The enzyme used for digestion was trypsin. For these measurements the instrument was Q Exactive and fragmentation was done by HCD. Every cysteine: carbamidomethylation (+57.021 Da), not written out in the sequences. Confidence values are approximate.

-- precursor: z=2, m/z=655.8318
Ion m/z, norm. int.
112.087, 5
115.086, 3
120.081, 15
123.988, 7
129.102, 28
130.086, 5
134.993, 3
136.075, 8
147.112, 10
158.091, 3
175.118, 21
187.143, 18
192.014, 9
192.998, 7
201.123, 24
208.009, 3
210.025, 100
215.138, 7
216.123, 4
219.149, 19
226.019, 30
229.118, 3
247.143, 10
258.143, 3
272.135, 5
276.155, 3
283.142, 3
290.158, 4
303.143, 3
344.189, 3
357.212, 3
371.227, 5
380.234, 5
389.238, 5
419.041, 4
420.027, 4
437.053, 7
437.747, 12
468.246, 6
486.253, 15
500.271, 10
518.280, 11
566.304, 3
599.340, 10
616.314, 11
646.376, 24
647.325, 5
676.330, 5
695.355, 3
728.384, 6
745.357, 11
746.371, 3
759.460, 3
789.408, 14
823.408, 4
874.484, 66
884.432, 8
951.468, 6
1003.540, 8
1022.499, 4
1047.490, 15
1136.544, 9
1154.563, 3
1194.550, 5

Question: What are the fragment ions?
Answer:
* 175.118 = y1 +R
* 616.314 = y6
* 745.357 = y7 +E
* 247.143 = b2 +VF
* 566.304 = b4 +YR
* 695.355 = b5 +E
* 823.408 = b7 +GA
* 951.468 = b8 +Q
* 1022.499 = b9 +A
* 1136.544 = b10 +N
* 158.091 = y1-NH3
* 272.135 = y2-NH3
* 884.432 = y8-NH3
* 1047.490 = y9-NH3
* 1194.550 = y10-NH3
* 219.149 = a2
* 647.325 = p-NH3²⁺
* 112.087 = Imm-R-NH3
* 120.081 = Imm-F
* 136.075 = Imm-Y

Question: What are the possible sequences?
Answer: VFYREGAQANR
Match probability: 99%
Alternative assignments: -

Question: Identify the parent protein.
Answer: Methylcrotonoyl-CoA carboxylase subunit alpha, mitochondrial (MCCC1, Q96RQ3), residues 697 to 707.

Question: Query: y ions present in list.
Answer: y1, y6 and y7.

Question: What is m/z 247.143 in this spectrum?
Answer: m/z 247.143: b2, the first 2 residues (VF), charge 1+.